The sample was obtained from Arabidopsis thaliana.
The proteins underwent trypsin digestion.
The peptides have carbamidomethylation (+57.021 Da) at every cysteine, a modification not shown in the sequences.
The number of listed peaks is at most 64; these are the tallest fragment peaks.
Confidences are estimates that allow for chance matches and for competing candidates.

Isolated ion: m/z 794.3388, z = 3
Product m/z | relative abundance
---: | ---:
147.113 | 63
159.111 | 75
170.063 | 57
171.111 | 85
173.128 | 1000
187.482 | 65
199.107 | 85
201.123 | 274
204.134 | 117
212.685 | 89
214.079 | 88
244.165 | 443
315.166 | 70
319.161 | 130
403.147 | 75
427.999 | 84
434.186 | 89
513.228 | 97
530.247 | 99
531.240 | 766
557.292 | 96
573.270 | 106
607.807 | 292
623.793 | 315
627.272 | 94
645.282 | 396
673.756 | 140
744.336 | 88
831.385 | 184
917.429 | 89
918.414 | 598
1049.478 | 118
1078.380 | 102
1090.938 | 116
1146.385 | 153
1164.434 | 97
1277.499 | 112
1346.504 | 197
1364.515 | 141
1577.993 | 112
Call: TVNYDSHDETDSVSSVNPDN(+0.98)GK
Chance of being right: 99%
Mods: deamidation on N20; Formula: C96H145N27O44; Calculated monoisotopic mass: 2379.9939 Da; Explained intensity: 62%; Backbone bonds with an ion: 12 of 21; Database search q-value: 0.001; Residues the ladder does not order: T1-V2, Y4-D11, S15-V16
Peak identities: 173.128 (a2) | 531.240 (y5) | 918.414 (y9) | 645.282 (y6) | 201.123 (b2) | 1346.504 (b12-18) | 831.385 (y8) | 1364.515 (b12) | 673.756 (b12-18(2+)) | 319.161 (y3) | 204.134 (y2) | 1090.938 (y20(2+)) | 1277.499 (b11) | 513.228 (y5-18) | 627.272 (y6-18) | 434.186 (y4) | 315.166 (b3) | 147.113 (y1)